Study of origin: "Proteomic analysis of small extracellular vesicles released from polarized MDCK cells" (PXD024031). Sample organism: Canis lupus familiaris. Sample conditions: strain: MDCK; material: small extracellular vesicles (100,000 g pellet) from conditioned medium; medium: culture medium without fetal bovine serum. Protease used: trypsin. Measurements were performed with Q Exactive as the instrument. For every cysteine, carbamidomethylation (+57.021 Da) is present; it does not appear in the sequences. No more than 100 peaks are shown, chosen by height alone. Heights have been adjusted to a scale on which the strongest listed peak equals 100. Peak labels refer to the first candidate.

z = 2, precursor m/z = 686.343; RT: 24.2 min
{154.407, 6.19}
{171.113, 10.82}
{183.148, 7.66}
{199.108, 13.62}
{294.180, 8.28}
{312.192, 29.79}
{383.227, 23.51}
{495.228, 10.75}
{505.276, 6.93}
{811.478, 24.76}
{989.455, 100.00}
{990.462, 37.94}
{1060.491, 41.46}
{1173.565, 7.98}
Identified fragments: y4 = 505.28; y8 = 989.46; y8^2 = 495.23; y9 = 1060.49; y10 = 1173.57; b2 = 199.11; b3 = 312.19; b4 = 383.23; b3-H2O = 294.18; a2 = 171.11; y8 13C = 990.46
Shortlist:
* TPLAPEEETQTR 0.90
Modifications: none
Theoretical neutral mass: 1370.6678 Da
Intensity explained: 88%
Bonds covered: 4 of 11